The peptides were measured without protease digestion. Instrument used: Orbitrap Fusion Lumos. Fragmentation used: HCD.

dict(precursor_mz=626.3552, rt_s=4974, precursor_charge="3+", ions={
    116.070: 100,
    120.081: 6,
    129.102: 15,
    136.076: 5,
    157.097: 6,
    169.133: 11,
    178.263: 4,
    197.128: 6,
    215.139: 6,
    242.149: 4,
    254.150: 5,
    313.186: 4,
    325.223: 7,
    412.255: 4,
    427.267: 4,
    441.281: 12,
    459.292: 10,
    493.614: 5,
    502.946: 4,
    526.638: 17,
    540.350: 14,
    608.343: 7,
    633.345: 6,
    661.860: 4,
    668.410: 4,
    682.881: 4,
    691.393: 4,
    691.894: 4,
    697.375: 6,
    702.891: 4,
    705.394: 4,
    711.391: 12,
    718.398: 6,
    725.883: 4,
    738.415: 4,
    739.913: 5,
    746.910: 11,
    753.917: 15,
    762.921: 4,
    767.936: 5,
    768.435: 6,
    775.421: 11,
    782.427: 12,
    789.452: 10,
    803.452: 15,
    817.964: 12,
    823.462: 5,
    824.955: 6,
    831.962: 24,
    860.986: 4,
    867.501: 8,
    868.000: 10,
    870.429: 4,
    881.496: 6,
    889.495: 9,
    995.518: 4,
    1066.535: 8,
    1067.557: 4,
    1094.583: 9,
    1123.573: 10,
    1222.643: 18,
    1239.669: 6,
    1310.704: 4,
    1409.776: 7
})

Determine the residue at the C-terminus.
P, proline.

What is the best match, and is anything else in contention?
VGPVDEVRELQKAIGAVP
Est. probability: 99%

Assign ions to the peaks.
{"y1": 116.070, "y2": 215.139, "y14^2": 762.921, "y16^2": 860.986, "y17^2": 889.495, "b2": 157.097, "b3": 254.150, "b10": 1094.583, "b11": 1222.643, "b13^2": 711.391, "b14^2": 767.936, "b16^2": 831.962, "b17^2": 881.496, "y2-H2O": 197.128, "y14-H2O^2": 753.917, "y15-H2O^2": 803.452, "a2": 129.102, "int(LQ)": 242.149, "int(AIGA)": 313.186, "int(LQKA)": 441.281, "b14^2 iso1": 768.435}

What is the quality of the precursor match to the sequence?
The mass error is +1.0 ppm, as the calculated m/z is 626.3545.

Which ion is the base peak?
m/z 116.070 is labelled y1, which refers to the last residue (P), charge 1+.

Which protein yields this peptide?
Cathepsin D (CTSD, P07339), residues 302 to 319.

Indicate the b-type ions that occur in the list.
b2, b3, b10, b11, b13, b14, b16 and b17.